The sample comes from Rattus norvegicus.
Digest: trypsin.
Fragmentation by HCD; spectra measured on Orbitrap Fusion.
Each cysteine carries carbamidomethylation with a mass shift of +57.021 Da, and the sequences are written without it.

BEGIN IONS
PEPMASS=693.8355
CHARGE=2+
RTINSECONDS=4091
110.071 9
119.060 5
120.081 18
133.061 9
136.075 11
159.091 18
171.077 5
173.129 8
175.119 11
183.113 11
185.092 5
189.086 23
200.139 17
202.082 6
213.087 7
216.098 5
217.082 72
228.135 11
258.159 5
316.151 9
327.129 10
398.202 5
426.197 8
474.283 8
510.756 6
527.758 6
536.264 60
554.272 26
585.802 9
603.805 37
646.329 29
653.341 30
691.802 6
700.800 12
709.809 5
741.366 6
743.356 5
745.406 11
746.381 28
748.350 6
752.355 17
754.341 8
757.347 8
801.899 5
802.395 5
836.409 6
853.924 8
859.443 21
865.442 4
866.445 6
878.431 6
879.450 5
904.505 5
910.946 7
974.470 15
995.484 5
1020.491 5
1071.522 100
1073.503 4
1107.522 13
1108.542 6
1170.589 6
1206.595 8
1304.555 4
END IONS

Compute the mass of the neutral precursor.
In daltons, 1385.656, from (m/z − 1.00728) × 2.

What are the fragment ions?
159.09 [W immonium]; 175.12 [y1]; 185.09 [internal PD-CO]; 189.09 [a2]; 213.09 [internal PD]; 217.08 [b2]; 316.15 [b3]; 327.13 [internal PDN]; 426.20 [internal VPDN]; 474.28 [y3]; 536.26 [y9^2]; 585.80 [y10^2]; 646.33 [y5]; 745.41 [y6]; 859.44 [y7]; 974.47 [y8]; 1071.52 [y9]; 1170.59 [y10]

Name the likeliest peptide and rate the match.
SEVPDNVGDWLR
Confidence: 0.99

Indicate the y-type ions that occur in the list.
y1, y3, y5, y6, y7, y8, y9 and y10.

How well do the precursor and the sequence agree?
The expected m/z is 693.8360, making the error -0.8 ppm.

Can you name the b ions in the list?
b2 and b3.